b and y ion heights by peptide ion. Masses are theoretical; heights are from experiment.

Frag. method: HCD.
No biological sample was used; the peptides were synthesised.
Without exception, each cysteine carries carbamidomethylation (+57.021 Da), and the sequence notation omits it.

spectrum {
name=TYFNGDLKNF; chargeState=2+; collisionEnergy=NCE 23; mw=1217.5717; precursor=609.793
MZ,rel_int,assignment
166.086,38,y1
265.118,54,b2
280.129,12,y2
408.224,11,y3
412.187,10,b3
477.738,12,y8++
521.308,8,y4
527.254,18,b9++
559.269,5,y9++
693.357,19,y6
807.400,41,y7
811.362,6,b7
939.457,9,b8
954.468,100,y8
1053.500,17,b9
}

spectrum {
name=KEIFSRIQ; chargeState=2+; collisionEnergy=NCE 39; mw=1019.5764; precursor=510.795
MZ,rel_int,assignment
147.076,17,y1
258.145,17,b2
260.160,12,y2
325.685,1,y5++
371.229,9,b3
381.219,5,b6++
416.262,6,y3
437.761,1,b7++
503.294,33,y4
518.297,1,b4
605.329,3,b5
650.362,80,y5
761.430,3,b6
763.446,100,y6
892.489,75,y7
}

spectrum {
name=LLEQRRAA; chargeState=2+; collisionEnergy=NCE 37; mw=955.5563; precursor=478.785
MZ,rel_int,assignment
161.092,5,y2
227.175,45,b2
301.180,100,y5++
317.193,16,y3
365.701,8,y6++
398.743,25,b6++
422.243,22,y7++
434.262,6,b7++
730.395,13,y6
}

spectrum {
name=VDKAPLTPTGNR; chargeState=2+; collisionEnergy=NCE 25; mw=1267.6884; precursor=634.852
MZ,rel_int,assignment
175.119,1,y1
215.103,2,b2
343.198,15,b3
346.183,1,y3
414.235,49,b4
428.238,3,y8++
447.231,1,y4
463.756,3,y9++
511.287,1,b5
527.804,21,y10++
544.284,12,y5
585.317,6,y11++
624.372,2,b6
645.331,6,y6
725.419,4,b7
758.416,2,y7
855.468,100,y8
926.505,20,y9
1054.600,1,y10
1169.627,1,y11
}

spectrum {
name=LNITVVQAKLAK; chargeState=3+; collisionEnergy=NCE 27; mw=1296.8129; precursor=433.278
MZ,rel_int,assignment
147.113,13,y1
218.150,6,y2
228.134,100,b2
329.716,5,y6++
331.234,9,y3
341.218,9,b3
379.250,38,y7++
428.784,53,y8++
442.266,1,b4
459.329,7,y4
479.308,74,y9++
484.300,4,b9++
530.366,26,y5
535.850,47,y10++
540.842,5,b10++
541.334,5,b5
592.872,27,y11++
658.425,49,y6
757.493,77,y7
856.561,33,y8
957.609,38,y9
967.594,3,b9
}

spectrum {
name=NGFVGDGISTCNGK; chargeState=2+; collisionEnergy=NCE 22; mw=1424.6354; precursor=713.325
MZ,rel_int,assignment
172.072,12,b2
204.134,6,y2
318.177,2,y3
319.140,97,b3
418.208,38,b4
475.230,3,b5
478.208,6,y4
554.259,10,y11++
579.255,10,y5
590.257,9,b6
627.793,11,y12++
656.304,3,y13++
666.288,47,y6
760.362,12,b8
779.372,3,y7
836.393,21,y8
951.420,16,y9
1008.441,100,y10
1107.510,54,y11
}

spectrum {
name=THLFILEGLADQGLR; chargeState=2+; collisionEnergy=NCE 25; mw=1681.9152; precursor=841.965
MZ,rel_int,assignment
175.119,10,y1
239.114,91,b2
345.224,6,y3
352.198,100,b3
456.253,1,b8++
473.283,28,y4
499.266,48,b4
588.310,16,y5
612.350,55,b5
659.347,28,y6
725.434,32,b6
772.431,12,y7
791.441,13,y14++
829.453,64,y8
854.477,33,b7
911.499,8,b8
958.495,52,y9
1024.583,13,b9
1071.579,82,y10
1095.620,10,b10
1184.663,45,y11
1210.647,10,b11
1331.732,60,y12
1338.705,2,b12
1444.816,53,y13
1508.811,2,b14
}